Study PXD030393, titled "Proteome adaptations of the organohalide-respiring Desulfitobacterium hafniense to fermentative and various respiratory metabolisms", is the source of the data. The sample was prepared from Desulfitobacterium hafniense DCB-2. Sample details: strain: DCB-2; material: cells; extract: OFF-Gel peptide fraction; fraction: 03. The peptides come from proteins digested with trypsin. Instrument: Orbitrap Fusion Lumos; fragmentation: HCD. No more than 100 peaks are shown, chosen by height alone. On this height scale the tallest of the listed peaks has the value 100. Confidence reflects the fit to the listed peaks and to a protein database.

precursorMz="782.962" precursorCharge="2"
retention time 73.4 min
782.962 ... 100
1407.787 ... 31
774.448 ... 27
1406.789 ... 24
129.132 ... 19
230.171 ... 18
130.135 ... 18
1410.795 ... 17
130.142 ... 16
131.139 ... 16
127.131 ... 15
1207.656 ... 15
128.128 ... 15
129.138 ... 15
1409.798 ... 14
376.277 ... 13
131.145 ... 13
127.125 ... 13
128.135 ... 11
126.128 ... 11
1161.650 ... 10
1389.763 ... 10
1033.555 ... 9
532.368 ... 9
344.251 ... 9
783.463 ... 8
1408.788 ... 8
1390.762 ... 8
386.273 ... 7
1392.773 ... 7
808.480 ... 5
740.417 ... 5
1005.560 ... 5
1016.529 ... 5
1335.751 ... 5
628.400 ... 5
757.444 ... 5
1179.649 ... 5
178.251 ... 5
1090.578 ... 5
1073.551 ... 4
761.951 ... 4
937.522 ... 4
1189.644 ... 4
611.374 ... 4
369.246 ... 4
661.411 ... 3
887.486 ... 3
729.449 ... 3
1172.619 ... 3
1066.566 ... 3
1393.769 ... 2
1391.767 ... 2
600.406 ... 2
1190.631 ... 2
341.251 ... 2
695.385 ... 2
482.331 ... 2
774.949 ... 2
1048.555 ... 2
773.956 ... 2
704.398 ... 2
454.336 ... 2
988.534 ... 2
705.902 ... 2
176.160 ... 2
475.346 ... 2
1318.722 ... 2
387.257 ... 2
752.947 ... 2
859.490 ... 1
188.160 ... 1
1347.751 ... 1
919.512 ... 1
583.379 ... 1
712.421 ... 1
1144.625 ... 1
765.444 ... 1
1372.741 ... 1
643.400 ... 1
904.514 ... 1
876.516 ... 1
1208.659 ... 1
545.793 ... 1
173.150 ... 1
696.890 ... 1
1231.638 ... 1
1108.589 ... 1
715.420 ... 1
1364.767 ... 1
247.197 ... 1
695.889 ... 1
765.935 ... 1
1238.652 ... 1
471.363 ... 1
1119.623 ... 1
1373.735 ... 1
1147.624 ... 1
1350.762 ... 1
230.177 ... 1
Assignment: [+229.1629]-RIEEFEGVK[+229.1629] (firm)
Modifications: a TMT 6/10/11-plex tag on the N-terminus and a TMT 6/10/11-plex tag on K9; Molecular formula: C65[13C]8H119N15[15N]2O20; Calculated mass: 1563.9026 Da; Matched intensity: 68%; Bonds covered: 8 of 8; From protein: Bifunctional protein PyrR (pyrR, B8FT14); Species: Desulfitobacterium hafniense; Precursor neutral mass: 1563.909 Da
Annotated peaks:
- reporter, 126.128
- reporter, 127.125
- reporter, 127.131
- reporter, 128.128
- reporter, 128.135
- reporter, 129.132
- reporter, 129.138
- reporter, 130.135
- reporter, 130.142
- reporter, 131.139
- reporter, 131.145
- whole tag, 230.171
- y1, 376.277
- b1, 386.273
- a2, 471.363
- y2, 475.346
- b2-NH3, 482.331
- y3, 532.368
- b7 2+, 545.793
- a3, 600.406
- b3-NH3, 611.374
- b3, 628.400
- y4-H2O, 643.400
- y4, 661.411
- a4, 729.449
- b4-NH3, 740.417
- b4, 757.444
- p-H2O 2+, 773.956
- p-NH3 2+, 774.448
- p-NH3 2+ iso1, 774.949
- p 2+, 782.962
- p 2+ iso1, 783.463
- y5, 808.480
- a5, 876.516
- b5-NH3, 887.486
- b5, 904.514
- y6-H2O, 919.512
- y6, 937.522
- a6, 1005.560
- b6-NH3, 1016.529
- b6, 1033.555
- y7-H2O, 1048.555
- y7, 1066.566
- b7-NH3, 1073.551
- b7, 1090.578
- y8-H2O, 1161.650
- b8-NH3, 1172.619
- y8, 1179.649
- b8, 1189.644